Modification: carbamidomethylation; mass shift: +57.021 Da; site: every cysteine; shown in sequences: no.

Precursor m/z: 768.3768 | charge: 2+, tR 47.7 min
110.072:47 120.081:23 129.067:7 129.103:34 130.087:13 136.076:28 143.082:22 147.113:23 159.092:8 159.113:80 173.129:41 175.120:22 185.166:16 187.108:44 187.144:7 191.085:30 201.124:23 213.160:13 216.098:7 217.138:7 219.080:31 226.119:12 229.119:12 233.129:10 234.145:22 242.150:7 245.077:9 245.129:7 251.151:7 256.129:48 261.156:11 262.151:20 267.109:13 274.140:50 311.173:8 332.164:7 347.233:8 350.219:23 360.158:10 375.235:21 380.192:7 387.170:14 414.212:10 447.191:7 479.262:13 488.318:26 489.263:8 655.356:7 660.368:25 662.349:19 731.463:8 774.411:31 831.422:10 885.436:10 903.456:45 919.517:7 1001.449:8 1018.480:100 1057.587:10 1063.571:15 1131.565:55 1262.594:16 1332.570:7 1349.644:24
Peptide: SVSMLDENGDILSR
How sure: 99%
Mass error: +6.1 ppm
Bonds covered: 11 of 13
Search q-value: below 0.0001
Neutral mass: 1534.739 Da
Labelled peaks: 175.120 y1, 262.151 y2, 375.235 y3, 488.318 y4, 660.368 y6, 774.411 y7, 903.456 y8, 1018.480 y9, 1131.565 y10, 1262.594 y11, 1349.644 y12, 187.108 b2, 274.140 b3, 885.436 y8-H2O, 1001.449 y9-NH3, 256.129 b3-H2O, 387.170 b4-H2O, 159.113 a2, 173.129 internal LS-CO, 191.085 internal SM-CO, 201.124 internal LS, 219.080 internal SM, 229.119 internal LD, 245.077 internal DE, 332.164 internal SML, 360.158 internal MLD, 447.191 internal SMLD

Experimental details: The protein sample was treated with trypsin for digestion. Fragmentation type: HCD.